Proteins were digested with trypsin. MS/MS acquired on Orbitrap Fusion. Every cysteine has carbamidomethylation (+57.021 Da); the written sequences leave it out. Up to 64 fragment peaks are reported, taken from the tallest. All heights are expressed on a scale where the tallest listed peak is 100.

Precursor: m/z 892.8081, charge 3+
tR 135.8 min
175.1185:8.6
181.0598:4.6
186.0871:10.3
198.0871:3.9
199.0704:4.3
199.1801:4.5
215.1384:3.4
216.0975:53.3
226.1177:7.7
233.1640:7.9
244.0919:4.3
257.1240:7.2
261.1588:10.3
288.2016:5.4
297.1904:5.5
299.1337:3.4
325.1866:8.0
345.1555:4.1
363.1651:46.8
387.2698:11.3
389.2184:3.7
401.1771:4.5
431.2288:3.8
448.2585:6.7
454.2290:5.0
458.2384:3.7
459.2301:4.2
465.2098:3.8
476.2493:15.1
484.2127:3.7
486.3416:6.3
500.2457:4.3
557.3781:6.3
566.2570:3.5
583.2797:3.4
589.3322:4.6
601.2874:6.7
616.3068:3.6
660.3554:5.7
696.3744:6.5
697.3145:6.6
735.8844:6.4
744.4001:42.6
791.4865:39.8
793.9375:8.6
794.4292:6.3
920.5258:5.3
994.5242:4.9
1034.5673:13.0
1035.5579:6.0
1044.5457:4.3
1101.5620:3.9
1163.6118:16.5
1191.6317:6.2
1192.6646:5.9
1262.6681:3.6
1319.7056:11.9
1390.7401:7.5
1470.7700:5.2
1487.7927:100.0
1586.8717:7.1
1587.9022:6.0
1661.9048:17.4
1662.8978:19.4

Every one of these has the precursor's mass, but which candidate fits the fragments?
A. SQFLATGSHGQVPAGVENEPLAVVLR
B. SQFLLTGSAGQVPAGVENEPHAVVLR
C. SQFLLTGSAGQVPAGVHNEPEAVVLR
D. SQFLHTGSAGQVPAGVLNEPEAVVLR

B, sequence SQFLLTGSAGQVPAGVENEPHAVVLR.

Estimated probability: 99%
Fragment annotation: y1 = 175.1185; y2 = 288.2016; y3 = 387.2698; y4 = 486.3416; y5 = 557.3781; y7 = 791.4865; y8 = 920.5258; y9 = 1034.5673; y10 = 1163.6118; y11 = 1262.6681; y12 = 1319.7056; y12^2+ = 660.3554; y13 = 1390.7401; y14 = 1487.7927; y14^2+ = 744.4001; y15 = 1586.8717; y15^2+ = 793.9375; y21^2+ = 1044.5457; b2 = 216.0975; b3 = 363.1651; b4 = 476.2493; b5 = 589.3322; y14-NH3 = 1470.7700; y14-NH3^2+ = 735.8844; b2-H2O = 198.0871; b2-NH3 = 199.0704; b3-H2O = 345.1555; b4-H2O = 458.2384; internal-GQ = 186.0871; internal-LT = 215.1384; internal-PAG = 226.1177; internal-FL-CO = 233.1640; internal-EN = 244.0919; internal-AGQ = 257.1240; internal-FL = 261.1588; internal-QVP = 325.1866; internal-QFL = 389.2184; internal-PAGVE = 454.2290